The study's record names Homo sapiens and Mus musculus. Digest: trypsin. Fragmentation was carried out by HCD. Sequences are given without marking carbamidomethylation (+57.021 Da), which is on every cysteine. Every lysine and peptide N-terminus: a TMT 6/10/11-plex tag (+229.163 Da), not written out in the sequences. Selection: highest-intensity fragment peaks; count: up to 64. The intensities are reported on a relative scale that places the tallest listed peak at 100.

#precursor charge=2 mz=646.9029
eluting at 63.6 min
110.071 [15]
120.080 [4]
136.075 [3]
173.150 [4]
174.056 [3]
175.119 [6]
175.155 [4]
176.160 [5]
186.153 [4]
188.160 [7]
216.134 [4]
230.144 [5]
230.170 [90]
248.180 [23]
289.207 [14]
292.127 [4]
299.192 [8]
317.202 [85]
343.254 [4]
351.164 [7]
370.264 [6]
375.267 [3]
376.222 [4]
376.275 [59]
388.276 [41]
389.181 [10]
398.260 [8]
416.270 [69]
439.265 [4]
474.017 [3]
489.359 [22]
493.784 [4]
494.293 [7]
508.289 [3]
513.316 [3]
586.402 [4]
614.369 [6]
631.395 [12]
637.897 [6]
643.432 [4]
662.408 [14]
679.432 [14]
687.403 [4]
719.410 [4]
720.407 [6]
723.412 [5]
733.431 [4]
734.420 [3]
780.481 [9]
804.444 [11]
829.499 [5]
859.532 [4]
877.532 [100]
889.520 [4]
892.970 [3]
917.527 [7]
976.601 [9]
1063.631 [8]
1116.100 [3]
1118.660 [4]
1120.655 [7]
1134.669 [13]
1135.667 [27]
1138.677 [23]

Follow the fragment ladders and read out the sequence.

The precursor at m/z 646.9029, charge 2+, has a neutral mass of 1291.791 Da.

The y ladder begins at 19.018 (water plus a proton) and is read from the C-terminus:
y1 376.275: +357.257 = K(+229.16)
y2 489.359: +113.084 = L/I
y3 679.432: +190.073 = W(+3.99)
y4 780.481: +101.049 = T
y5 877.532: +97.051 = P
y6 976.601: +99.069 = V
From the last y ion to the intact peptide (MH+): 316.20 = S with the terminal +229.16

Reading the b ions from the N-terminus, with a proton (1.007) as the start:
b1 317.202: +316.195 = S with the terminal +229.16
b2 416.270: +99.068 = V
b4 614.369: +198.099 = possibly P + T (order not shown)
b5 804.444: +190.075 = W(+3.99)
b6 917.527: +113.083 = L/I
Spacing between the final b ion and MH+ minus water: 357.26 = K(+229.16)

Peptide match SVPTW(kyn)LK; calc. mass 1291.791 Da. Telling L from I takes more than these masses.

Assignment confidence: 90%
Ion assignments:
376.28,y1
489.36,y2
679.43,y3
780.48,y4
877.53,y5
976.60,y6
317.20,b1
416.27,b2
614.37,b4
804.44,b5
917.53,b6
662.41,y3-NH3
398.26,b2-H2O
289.21,a1
388.28,a2
637.90,precursor-H2O 2+
292.13,TW(kyn) internal
389.18,PTW(kyn) internal
230.17,intact tag